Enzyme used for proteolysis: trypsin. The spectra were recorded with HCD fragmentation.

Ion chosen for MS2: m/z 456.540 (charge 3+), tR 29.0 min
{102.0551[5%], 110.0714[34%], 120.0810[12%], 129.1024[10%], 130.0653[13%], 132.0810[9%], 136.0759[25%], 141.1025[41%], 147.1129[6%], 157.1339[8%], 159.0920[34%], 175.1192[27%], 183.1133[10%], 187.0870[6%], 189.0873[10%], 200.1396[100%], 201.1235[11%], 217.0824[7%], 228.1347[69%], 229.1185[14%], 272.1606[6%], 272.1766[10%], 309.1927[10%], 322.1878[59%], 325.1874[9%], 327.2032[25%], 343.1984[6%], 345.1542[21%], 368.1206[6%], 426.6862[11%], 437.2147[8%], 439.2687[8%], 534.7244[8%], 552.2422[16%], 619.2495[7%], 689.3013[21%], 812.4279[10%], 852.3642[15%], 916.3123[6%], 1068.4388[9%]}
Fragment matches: imm. E 102.0551; imm. H 110.0714; imm. F 120.0810; imm. Y 136.0759; imm. W 159.0920; y1 175.1192; int SE-CO 189.0873; int SE 217.0824; a2 272.1766; y2 322.1878; y5²⁺ 345.1542; int HDD 368.1206; y6²⁺ 426.6862; y3 437.2147; y8²⁺ 534.7244; y4 552.2422; y9-NH3²⁺ 619.2495; y5 689.3013; y6 852.3642; y8 1068.4388
Proposed sequence: LWSEYHDDFR
P(correct): 99%
Alternative assignments: none in contention
Formula: C63H82N16O19
Cleavages seen: 7 of 9
Specificity: one end was not made by the enzyme